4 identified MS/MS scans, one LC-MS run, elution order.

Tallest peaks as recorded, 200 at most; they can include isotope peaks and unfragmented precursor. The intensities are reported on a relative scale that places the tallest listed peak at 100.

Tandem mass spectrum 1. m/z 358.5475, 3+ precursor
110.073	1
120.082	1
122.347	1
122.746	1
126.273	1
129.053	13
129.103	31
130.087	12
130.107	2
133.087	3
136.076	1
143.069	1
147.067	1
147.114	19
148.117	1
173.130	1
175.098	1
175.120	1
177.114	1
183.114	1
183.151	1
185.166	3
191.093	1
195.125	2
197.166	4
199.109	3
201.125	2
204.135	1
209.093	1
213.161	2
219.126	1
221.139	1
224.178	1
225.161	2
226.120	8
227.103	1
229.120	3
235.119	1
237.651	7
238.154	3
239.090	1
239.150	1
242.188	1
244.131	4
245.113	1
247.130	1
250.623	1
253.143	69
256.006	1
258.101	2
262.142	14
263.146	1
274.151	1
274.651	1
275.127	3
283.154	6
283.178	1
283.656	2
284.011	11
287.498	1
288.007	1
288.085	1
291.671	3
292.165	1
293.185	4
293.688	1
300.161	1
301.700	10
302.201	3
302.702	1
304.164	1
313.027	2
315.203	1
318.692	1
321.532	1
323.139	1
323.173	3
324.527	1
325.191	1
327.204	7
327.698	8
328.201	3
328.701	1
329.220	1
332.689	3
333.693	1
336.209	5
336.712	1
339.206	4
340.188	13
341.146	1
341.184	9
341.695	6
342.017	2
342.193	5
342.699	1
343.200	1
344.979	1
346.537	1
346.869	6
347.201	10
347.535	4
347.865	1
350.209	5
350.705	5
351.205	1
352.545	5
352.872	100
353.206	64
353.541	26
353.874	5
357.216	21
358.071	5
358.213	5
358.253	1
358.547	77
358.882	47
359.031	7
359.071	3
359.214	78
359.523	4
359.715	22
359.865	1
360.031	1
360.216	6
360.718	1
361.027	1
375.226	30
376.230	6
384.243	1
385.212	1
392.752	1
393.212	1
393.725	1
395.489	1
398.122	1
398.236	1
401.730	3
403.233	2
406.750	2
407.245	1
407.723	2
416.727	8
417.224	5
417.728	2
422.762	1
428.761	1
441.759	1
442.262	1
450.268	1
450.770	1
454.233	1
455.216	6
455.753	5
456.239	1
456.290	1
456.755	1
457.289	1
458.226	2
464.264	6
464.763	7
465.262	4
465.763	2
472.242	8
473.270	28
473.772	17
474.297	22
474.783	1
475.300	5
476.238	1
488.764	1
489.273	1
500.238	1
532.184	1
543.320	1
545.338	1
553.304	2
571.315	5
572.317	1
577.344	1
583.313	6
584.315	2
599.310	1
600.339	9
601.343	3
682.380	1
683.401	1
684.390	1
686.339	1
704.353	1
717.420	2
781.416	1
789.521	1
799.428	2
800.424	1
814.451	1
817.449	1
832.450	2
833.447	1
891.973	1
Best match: KLDDKVLDK (prob. 99%)
Calculated mass: 1072.6128 Da
Matched intensity: 63%
Neutral mass: 1072.621 Da
Peak assignments:
m/z 129.103: y1-H2O
m/z 130.087: y1-NH3
m/z 130.107: y1-H2O 13C
m/z 147.114: y1
m/z 148.117: y1 13C
m/z 185.166: VL-CO internal
m/z 201.125: LD-CO internal
m/z 213.161: VL internal
m/z 224.178: b2-H2O
m/z 225.161: b2-NH3
m/z 229.120: LD internal
m/z 237.651: y4^2+
m/z 238.154: y4^2+ 13C
m/z 242.188: b2
m/z 244.131: y2-H2O
m/z 245.113: y2-NH3
m/z 262.142: y2
m/z 263.146: y2 13C
m/z 291.671: b5-H2O^2+
m/z 293.185: y5-NH3^2+
m/z 293.688: y5-NH3^2+ 13C
m/z 301.700: y5^2+
m/z 302.201: y5^2+ 13C
m/z 302.702: y5^2+ 13C2
m/z 329.220: a3
m/z 339.206: b3-H2O
m/z 340.188: b3-NH3
m/z 341.695: b6-NH3^2+
m/z 343.200: DKV internal
m/z 350.209: b6^2+
m/z 352.545: precursor-H2O^3+
m/z 352.872: precursor-NH3^3+
m/z 353.206: precursor-NH3^3+ 13C
m/z 353.541: precursor-NH3^3+ 13C2
m/z 353.874: precursor-NH3^3+ 13C3
m/z 357.216: y3-H2O
m/z 358.547: precursor^3+
m/z 358.882: precursor^3+ 13C
m/z 375.226: y3
m/z 376.230: y3 13C
m/z 398.236: b7-NH3^2+
m/z 406.750: b7^2+
m/z 407.723: y7-H2O^2+
m/z 416.727: y7^2+
m/z 454.233: b4-H2O
m/z 455.216: b4-NH3
m/z 455.753: b8-NH3^2+
m/z 458.226: DDKV internal
m/z 464.264: b8^2+
m/z 464.763: b8^2+ 13C
m/z 465.262: b8^2+ 13C2
m/z 465.763: b8^2+ 13C3
m/z 472.242: b4
m/z 473.270: y8^2+
m/z 473.772: y8^2+ 13C
m/z 474.297: y4
m/z 475.300: y4 13C
m/z 583.313: b5-NH3
m/z 584.315: b5-NH3 13C
m/z 600.339: b5
m/z 601.343: b5 13C
m/z 682.380: b6-NH3
m/z 717.420: y6
m/z 832.450: y7
m/z 833.447: y7 13C

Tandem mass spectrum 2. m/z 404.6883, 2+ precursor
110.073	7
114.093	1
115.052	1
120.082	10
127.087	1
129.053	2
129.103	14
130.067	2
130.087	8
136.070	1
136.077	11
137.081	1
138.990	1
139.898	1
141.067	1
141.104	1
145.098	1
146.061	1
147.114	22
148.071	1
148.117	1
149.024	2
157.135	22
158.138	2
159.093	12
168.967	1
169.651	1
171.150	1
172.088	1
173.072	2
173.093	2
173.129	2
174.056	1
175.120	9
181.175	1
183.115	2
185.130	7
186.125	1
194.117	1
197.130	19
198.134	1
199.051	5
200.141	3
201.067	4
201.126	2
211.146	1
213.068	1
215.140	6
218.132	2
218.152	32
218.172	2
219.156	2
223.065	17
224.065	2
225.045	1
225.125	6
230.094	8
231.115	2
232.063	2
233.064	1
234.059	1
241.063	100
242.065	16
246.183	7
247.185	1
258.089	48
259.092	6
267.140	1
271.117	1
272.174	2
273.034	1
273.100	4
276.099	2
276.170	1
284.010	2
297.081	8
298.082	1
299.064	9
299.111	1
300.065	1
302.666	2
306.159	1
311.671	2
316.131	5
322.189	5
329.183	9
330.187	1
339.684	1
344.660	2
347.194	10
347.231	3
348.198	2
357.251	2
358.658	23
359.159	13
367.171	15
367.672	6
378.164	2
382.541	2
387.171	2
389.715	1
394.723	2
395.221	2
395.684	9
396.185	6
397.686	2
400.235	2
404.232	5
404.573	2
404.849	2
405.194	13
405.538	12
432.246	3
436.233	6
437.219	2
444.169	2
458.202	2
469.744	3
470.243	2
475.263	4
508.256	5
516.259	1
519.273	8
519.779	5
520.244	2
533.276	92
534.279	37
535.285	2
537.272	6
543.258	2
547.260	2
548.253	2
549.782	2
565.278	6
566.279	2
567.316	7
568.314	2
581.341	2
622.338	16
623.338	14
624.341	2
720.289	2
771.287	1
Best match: (carb)-MTWEAK (prob. 95%)
Calculated mass: 807.3585 Da
Matched intensity: 36%
Neutral mass: 807.362 Da
Peak assignments:
m/z 129.103: y1-H2O
m/z 130.087: y1-NH3
m/z 147.114: y1
m/z 148.117: y1 13C
m/z 159.093: imm. W
m/z 200.141: y2-H2O
m/z 201.126: y2-NH3
m/z 218.152: y2
m/z 219.156: y2 13C
m/z 258.089: b2-H2O
m/z 259.092: b2-H2O 13C
m/z 267.140: y4^2+
m/z 329.183: y3-H2O
m/z 330.187: y3-H2O 13C
m/z 347.194: y3
m/z 348.198: y3 13C
m/z 387.171: WEA internal
m/z 395.684: precursor-H2O^2+
m/z 396.185: precursor-H2O^2+ 13C
m/z 444.169: b3-H2O
m/z 533.276: y4
m/z 534.279: y4 13C
m/z 535.285: y4 13C2

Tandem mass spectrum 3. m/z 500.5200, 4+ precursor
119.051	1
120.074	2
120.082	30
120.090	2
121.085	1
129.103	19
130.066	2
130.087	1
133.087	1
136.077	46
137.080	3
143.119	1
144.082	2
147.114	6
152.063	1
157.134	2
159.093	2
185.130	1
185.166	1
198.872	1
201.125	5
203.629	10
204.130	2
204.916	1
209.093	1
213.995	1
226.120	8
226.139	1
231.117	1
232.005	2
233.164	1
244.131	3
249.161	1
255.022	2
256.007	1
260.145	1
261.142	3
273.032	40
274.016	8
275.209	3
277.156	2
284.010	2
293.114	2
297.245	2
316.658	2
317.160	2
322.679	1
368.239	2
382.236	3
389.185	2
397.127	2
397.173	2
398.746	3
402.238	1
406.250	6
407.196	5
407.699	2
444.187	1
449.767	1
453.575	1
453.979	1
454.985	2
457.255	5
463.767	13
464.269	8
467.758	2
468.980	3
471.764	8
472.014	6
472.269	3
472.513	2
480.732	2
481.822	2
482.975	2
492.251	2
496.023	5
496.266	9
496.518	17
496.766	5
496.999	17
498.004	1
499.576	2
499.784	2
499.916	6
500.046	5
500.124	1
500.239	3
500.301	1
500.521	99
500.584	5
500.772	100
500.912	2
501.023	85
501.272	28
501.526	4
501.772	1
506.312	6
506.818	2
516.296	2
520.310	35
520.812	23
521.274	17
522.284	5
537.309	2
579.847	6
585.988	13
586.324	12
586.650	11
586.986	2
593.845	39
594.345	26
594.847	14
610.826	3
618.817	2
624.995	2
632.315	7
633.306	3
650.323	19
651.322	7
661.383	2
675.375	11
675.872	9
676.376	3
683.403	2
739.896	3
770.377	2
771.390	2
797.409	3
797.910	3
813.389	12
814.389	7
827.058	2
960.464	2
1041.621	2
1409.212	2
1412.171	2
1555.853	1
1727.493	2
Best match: DKHRILYLFYEDMKK (prob. 99%)
Calculated mass: 1998.0397 Da
Matched intensity: 78%
Neutral mass: 1998.051 Da
Peak assignments:
m/z 120.082: imm. F
m/z 121.085: imm. F 13C
m/z 129.103: y1-H2O
m/z 130.087: y1-NH3
m/z 136.077: imm. Y
m/z 137.080: imm. Y 13C
m/z 147.114: y1
m/z 203.629: y3^2+
m/z 204.130: y3^2+ 13C
m/z 226.120: b2-H2O
m/z 244.131: b2
m/z 249.161: LY-CO internal
m/z 260.145: b4-H2O^2+
m/z 261.142: y4^2+
m/z 275.209: y2
m/z 277.156: LY internal
m/z 293.114: YE internal
m/z 316.658: y5-H2O^2+
m/z 317.160: y5-H2O^2+ 13C
m/z 382.236: b6^2+
m/z 406.250: y3
m/z 407.196: y6^2+
m/z 407.699: y6^2+ 13C
m/z 463.767: b7^2+
m/z 464.269: b7^2+ 13C
m/z 471.764: y14^4+
m/z 472.014: y14^4+ 13C
m/z 472.269: y14^4+ 13C2
m/z 480.732: y7^2+
m/z 496.023: precursor-H2O^4+
m/z 496.266: precursor-NH3^4+
m/z 496.518: precursor-NH3^4+ 13C
m/z 496.766: precursor-NH3^4+ 13C2
m/z 500.521: precursor^4+
m/z 500.772: precursor^4+ 13C
m/z 501.023: precursor^4+ 13C2
m/z 501.272: precursor^4+ 13C3
m/z 520.310: b8^2+
m/z 520.812: b8^2+ 13C
m/z 521.274: y4
m/z 537.309: LYLF internal
m/z 585.988: y13^3+
m/z 586.324: y13^3+ 13C
m/z 593.845: b9^2+
m/z 594.345: b9^2+ 13C
m/z 594.847: b9^2+ 13C2
m/z 632.315: y5-H2O
m/z 650.323: y5
m/z 651.322: y5 13C
m/z 675.375: b10^2+
m/z 675.872: b10^2+ 13C
m/z 676.376: b10^2+ 13C2
m/z 739.896: b11^2+
m/z 797.409: b12^2+
m/z 797.910: b12^2+ 13C
m/z 813.389: y6
m/z 814.389: y6 13C
m/z 960.464: y7

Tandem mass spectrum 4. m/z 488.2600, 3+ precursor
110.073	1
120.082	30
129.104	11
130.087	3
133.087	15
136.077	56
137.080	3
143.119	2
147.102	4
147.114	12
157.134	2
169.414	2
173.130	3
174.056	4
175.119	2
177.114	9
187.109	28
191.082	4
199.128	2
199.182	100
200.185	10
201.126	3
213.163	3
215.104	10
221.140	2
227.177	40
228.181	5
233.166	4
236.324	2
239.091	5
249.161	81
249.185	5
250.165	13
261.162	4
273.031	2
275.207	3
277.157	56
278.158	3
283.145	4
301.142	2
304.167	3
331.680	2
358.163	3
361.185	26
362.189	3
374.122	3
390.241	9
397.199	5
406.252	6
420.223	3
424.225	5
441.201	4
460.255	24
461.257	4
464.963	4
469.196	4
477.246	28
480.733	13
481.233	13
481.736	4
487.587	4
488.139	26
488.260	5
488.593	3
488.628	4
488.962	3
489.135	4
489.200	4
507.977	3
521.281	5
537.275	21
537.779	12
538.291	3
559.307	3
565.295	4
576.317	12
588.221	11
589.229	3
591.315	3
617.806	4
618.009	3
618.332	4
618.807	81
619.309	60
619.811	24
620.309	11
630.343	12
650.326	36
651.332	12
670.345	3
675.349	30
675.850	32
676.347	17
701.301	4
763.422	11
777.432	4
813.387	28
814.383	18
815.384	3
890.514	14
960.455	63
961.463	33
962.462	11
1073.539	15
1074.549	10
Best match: ILYLFYEDMKK (prob. 90%)
Calculated mass: 1461.7578 Da
Matched intensity: 71%
Neutral mass: 1461.758 Da
Peak assignments:
m/z 120.082: imm. F
m/z 129.104: y1-H2O
m/z 130.087: y1-NH3
m/z 136.077: imm. Y
m/z 137.080: imm. Y 13C
m/z 147.114: y1
m/z 199.182: a2
m/z 200.185: a2 13C
m/z 227.177: b2
m/z 228.181: b2 13C
m/z 233.166: LF-CO internal
m/z 249.161: LY-CO internal
m/z 250.165: LY-CO internal 13C
m/z 261.162: LF internal
m/z 275.207: y2
m/z 277.157: LY internal
m/z 278.158: LY internal 13C
m/z 390.241: b3
m/z 406.252: y3
m/z 424.225: YLF internal
m/z 480.733: y7^2+
m/z 481.233: y7^2+ 13C
m/z 481.736: y7^2+ 13C2
m/z 488.260: precursor^3+
m/z 488.593: precursor^3+ 13C
m/z 521.281: y4
m/z 537.275: y8^2+
m/z 537.779: y8^2+ 13C
m/z 618.807: y9^2+
m/z 619.309: y9^2+ 13C
m/z 619.811: y9^2+ 13C2
m/z 620.309: y9^2+ 13C3
m/z 650.326: y5
m/z 651.332: y5 13C
m/z 675.349: y10^2+
m/z 675.850: y10^2+ 13C
m/z 676.347: y10^2+ 13C2
m/z 813.387: y6
m/z 960.455: y7
m/z 961.463: y7 13C
m/z 962.462: y7 13C2
m/z 1073.539: y8
m/z 1074.549: y8 13C

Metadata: Organism of origin: Homo sapiens. The peptides come from proteins digested with trypsin. Ions fragmented via HCD.